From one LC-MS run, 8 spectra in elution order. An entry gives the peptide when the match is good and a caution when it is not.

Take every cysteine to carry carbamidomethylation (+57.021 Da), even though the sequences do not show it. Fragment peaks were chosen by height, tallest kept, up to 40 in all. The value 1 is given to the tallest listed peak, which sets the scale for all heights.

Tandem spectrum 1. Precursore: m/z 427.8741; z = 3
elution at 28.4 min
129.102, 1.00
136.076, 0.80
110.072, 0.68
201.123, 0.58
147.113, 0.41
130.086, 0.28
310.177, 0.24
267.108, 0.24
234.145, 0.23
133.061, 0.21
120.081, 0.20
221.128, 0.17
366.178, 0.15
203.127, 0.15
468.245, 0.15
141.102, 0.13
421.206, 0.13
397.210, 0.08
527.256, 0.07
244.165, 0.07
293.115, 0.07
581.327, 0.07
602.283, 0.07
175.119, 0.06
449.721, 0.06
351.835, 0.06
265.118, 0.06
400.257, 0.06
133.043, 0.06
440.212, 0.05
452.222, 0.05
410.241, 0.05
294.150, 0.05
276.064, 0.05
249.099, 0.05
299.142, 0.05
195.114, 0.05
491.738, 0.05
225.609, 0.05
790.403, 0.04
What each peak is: no ion series assigned
Proposed sequence: unidentified

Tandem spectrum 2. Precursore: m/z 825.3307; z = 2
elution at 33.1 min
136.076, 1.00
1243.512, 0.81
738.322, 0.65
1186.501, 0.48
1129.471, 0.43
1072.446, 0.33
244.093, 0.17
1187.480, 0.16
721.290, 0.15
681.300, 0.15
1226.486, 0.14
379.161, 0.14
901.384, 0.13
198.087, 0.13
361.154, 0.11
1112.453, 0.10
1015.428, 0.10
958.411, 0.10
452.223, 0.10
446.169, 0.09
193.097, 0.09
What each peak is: 1072.446 y8 | 1129.471 y9 | 1112.453 y9-17 | 136.076 imm(Y)
Proposed sequence: DEFEGDDFYDELR
Confidence in the match: low
Competing matches: none

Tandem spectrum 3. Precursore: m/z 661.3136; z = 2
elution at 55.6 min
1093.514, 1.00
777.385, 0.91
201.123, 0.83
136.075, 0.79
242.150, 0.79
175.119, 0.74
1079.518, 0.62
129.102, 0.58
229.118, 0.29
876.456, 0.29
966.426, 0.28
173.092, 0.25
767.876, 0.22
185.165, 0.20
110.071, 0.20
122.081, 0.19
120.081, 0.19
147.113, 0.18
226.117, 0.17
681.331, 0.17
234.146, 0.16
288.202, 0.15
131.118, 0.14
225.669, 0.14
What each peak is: 175.119 y1 | 288.202 y2 | 777.385 y6 | 876.456 y7 | 1093.514 y9 | 229.118 b2 | 201.123 a2
Proposed sequence: VEGCVCDLTLR
Confidence in the match: high
Competing matches: none
Error: -3.0 ppm | Share of listed intensity explained: 44%

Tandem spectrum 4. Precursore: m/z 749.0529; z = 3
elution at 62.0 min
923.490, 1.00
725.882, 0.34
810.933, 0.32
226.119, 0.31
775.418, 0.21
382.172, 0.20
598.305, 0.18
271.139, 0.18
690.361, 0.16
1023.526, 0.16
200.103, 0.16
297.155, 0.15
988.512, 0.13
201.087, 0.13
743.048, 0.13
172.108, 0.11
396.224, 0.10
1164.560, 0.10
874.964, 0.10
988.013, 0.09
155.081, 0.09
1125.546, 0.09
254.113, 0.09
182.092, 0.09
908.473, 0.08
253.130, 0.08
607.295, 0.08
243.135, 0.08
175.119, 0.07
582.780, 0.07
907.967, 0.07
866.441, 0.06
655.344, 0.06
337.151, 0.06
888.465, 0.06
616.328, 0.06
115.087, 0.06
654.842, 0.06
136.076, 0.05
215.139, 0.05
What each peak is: no ion series assigned
Proposed sequence: unassigned

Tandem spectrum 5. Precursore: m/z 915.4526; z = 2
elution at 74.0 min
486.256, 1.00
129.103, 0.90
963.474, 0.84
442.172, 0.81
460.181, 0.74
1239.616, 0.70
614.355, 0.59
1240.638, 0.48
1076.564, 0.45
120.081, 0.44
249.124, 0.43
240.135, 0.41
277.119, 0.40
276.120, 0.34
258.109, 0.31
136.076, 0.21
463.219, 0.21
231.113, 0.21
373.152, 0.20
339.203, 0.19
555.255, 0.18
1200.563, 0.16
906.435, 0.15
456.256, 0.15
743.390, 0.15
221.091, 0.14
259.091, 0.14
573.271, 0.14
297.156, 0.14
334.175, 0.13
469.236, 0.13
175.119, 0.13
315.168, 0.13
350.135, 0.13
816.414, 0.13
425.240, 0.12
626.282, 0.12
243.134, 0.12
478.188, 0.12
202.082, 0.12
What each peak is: no ion series assigned
Proposed sequence: unidentified

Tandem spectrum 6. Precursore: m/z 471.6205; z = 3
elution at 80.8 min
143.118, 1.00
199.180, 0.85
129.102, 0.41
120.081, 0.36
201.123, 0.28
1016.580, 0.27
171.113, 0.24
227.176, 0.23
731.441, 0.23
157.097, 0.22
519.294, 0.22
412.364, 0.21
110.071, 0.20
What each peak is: 519.294 y4 | 731.441 y6 | 1016.580 y9 | 171.113 b2 | 129.102 y1-18 | 143.118 a2 | 157.097 int GV | 199.180 int LL-28 | 201.123 int VT | 227.176 int LL
Proposed sequence: GLLLGVELVTDRK
Confidence in the match: high
Competing matches: none
Error: -0.1 ppm | Share of listed intensity explained: 84%

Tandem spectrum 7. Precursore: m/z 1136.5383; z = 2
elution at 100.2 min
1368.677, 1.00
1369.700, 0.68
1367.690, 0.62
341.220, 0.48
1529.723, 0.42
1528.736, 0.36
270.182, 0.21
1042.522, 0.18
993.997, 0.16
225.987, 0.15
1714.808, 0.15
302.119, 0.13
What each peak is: 1042.522 y9 | 1367.690 y12 | 270.182 b3 | 341.220 b4
Proposed sequence: GVIAMSWCPLDSSYLLTCAK
Confidence in the match: low
Competing matches: none

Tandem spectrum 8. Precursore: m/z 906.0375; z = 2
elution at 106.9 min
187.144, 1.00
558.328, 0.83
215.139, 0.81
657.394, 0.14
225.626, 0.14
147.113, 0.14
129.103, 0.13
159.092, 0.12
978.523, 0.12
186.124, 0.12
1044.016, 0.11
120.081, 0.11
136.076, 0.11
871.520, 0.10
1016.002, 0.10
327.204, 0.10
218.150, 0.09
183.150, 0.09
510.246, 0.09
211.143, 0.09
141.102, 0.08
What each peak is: 147.113 y1 | 558.328 y6 | 657.394 y7 | 871.520 y9 | 327.204 b3 | 129.103 y1-18 | 186.124 a2
Proposed sequence: NVLATASAVLTIVPGLGSK
Confidence in the match: high
Competing matches: none
Error: +2.2 ppm | Share of listed intensity explained: 34%

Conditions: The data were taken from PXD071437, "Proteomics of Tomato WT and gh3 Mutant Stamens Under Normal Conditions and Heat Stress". Sample from Solanum lycopersicum. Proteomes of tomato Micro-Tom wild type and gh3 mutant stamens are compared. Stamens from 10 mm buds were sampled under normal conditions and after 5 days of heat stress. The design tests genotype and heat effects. Protein digestion was performed with trypsin. The instrument was Q Exactive.